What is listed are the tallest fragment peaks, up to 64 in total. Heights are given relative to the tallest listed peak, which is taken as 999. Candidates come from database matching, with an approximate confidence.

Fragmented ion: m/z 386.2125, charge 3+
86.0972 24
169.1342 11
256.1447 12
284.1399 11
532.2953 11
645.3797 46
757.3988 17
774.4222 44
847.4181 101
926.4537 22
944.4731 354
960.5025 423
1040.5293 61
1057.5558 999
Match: VPWENRRSL (firm, 99%)
Modifications: none; Monoisotopic mass: 1155.6149 Da; Backbone bonds with an ion: 4 of 8; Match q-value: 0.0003; Protein: Cystatin-SN (CST1, P01037); Position in protein: 125-133; Organism: Homo sapiens
Matched peaks: y8 1057.5558 | y7 960.5025 | y8-NH3 1040.5293 | y5 645.3797 | y6 774.4222 | Imm-L/I 86.0972 | y6-NH3 757.3988 | internal PW-CO 256.1447 | a2 169.1342 | internal PW 284.1399

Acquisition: Sample from Homo sapiens. Experimental condition: material: lung tumor tissue; clinical group: non-small cell lung carcinoma; extract: MHC class I immunoprecipitation (W6/32), eluted peptides. Digestion protocol: none (no protease). Acquisition instrument: orbitrap.